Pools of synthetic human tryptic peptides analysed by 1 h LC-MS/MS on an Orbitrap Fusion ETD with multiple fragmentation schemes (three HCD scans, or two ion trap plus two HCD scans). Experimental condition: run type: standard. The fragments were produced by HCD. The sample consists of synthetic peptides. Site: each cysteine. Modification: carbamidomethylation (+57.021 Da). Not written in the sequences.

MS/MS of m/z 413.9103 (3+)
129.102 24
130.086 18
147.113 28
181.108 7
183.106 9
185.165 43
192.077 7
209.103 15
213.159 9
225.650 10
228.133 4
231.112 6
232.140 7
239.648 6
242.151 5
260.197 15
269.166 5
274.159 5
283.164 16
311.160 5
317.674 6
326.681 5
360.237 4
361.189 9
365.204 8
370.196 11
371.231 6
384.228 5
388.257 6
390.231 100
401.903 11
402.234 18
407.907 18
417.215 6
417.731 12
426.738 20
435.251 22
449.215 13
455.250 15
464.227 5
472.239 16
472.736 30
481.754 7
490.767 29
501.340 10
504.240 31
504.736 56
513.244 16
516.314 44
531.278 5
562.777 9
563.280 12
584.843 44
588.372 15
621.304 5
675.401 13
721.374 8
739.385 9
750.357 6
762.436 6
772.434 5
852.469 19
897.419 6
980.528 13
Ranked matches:
1) AHRLSSSLQIK (confidence 99%)
Modified residues: none | Molecular formula: C53H94N18O16 | Cleavages seen: 10 of 10 | Neutral mass: 1238.709 Da | Stretches of unproven order: none
Assigned peaks: {"y1": 147.113, "y2": 260.197, "y3": 388.257, "y4": 501.340, "y5": 588.372, "y6": 675.401, "y7": 762.436, "y9++": 516.314, "y10++": 584.843, "y10+++": 390.231, "b2": 209.103, "b3": 365.204, "b3++": 183.106, "b4++": 239.648, "b5++": 283.164, "b6++": 326.681, "b7": 739.385, "b7++": 370.196, "b8": 852.469, "b8++": 426.738, "b9": 980.528, "b9++": 490.767, "y1-H2O": 129.102, "y1-NH3": 130.086, "y3-NH3": 371.231, "b5-H2O++": 274.159, "b6-H2O++": 317.674, "b7-H2O": 721.374, "b7-H2O++": 361.189, "b8-H2O++": 417.731, "a2": 181.108, "prec-H2O+++": 407.907, "internal-LQ": 242.151}